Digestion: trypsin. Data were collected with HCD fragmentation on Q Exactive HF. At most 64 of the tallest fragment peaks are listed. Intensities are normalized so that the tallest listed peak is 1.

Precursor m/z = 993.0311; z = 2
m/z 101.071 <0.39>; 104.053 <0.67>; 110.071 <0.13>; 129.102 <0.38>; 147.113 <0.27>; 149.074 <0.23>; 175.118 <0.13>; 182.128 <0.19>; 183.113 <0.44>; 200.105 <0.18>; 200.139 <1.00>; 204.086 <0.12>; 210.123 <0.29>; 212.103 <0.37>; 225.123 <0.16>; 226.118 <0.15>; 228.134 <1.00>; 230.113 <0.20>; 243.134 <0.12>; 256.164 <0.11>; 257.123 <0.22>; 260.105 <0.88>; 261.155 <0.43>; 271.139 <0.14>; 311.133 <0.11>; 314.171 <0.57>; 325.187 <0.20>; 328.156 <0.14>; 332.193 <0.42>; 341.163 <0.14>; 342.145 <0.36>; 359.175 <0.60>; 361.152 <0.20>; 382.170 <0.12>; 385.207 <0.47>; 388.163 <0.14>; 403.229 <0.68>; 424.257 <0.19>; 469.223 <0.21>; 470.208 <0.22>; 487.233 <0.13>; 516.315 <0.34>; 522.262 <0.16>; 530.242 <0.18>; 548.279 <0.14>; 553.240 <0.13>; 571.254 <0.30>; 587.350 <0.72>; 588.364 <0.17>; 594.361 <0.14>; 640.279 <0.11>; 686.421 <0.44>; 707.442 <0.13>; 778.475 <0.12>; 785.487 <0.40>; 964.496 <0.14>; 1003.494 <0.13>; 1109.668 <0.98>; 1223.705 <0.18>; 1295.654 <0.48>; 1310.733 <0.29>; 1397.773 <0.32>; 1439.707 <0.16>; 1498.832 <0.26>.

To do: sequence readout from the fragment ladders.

For the precursor at m/z 993.0311 in charge state 2+, the neutral mass is 1984.048 Da.

In the y series, reading runs from the C-terminus and begins at water plus a proton (19.018):
y1 147.113: +128.095 = K
y2 261.155: +114.042 = N
y3 332.193: +71.038 = A
y4 403.229: +71.036 = A
y5 516.315: +113.086 = L/I
y6 587.350: +71.035 = A
y7 686.421: +99.071 = V
y8 785.487: +99.066 = V
y 1109.668: +324.181 = a gap that this step does not resolve
y 1223.705: +114.037 = N
y 1310.733: +87.028 = S
y 1397.773: +87.040 = S
y 1498.832: +101.059 = T
Spacing between the final y ion and MH+: 486.22 = a gap that this step does not resolve

The b-ion series, read from the N-terminus, with a start of 1.007 (one proton):
b2 228.134: +227.127 = a gap (could be A + R, or L/I + N, or Q + V, in either order)
b3 359.175: +131.041 = M
b4 487.233: +128.058 = Q

Reading, N- to C-terminus: [gap 227.127]MQTSSN[gap 324.181]VVALAANK (unresolved stretches are given as masses). Each L may be isoleucine.

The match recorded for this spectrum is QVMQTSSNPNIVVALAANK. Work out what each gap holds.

Gap 227.127 -> QV (227.127)
Gap 324.181 -> PNI (324.180)
The peptide's calculated mass is 1984.041 Da.

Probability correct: 0.99
Peak labels: y1 (147.113), y2 (261.155), y3 (332.193), y4 (403.229), y5 (516.315), y6 (587.350), y7 (686.421), y8 (785.487), y11 (1109.668), y12 (1223.705), y13 (1310.733), y14 (1397.773), y15 (1498.832), b2 (228.134), b3 (359.175), b4 (487.233), y1-H2O (129.102), b2-H2O (210.123), b3-H2O (341.163), b3-NH3 (342.145), b4-H2O (469.223), b4-NH3 (470.208), b5-NH3 (571.254), a1 (101.071), a2 (200.139), int. NP (212.103), int. QT (230.113), int. ALA (256.164), int. AAN (257.123), int. MQ (260.105), int. PNI (325.187), int. MQT (361.152), int. PNIV (424.257), int. PNIVVA (594.361), immonium M (104.053)